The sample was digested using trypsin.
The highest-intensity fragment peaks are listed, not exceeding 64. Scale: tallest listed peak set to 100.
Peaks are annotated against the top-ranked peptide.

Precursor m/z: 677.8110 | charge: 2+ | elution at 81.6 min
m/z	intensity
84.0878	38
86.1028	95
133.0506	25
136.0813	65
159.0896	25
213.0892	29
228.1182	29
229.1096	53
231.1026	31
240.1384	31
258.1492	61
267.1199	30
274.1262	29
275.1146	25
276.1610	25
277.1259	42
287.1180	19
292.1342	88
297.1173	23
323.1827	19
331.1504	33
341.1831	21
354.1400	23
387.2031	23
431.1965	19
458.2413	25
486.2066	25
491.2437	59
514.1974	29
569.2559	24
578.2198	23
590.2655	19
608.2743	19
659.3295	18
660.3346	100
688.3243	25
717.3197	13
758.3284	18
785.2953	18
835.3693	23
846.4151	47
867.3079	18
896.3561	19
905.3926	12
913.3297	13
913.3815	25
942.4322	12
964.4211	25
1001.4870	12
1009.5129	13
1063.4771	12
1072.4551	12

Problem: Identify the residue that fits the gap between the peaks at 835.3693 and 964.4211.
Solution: They sit 129.0518 apart, and that matches glutamate (E) (residue mass 129.0426).

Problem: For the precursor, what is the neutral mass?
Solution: Neutral mass = 2 × (m/z − 1.00728) = 1353.607 Da.

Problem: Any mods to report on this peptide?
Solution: Yes: carbamidomethylation on C10.

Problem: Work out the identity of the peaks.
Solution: [(240.1384, "b2-H2O"), (258.1492, "b2"), (274.1262, "y2-H2O"), (292.1342, "y2"), (341.1831, "b3-H2O"), (688.3243, "b6"), (835.3693, "b7"), (964.4211, "b8"), (1063.4771, "b9")]

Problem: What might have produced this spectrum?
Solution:
1. EKTEAEFEVC(cam)L - firm

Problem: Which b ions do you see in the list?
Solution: b2, b6, b7, b8 and b9.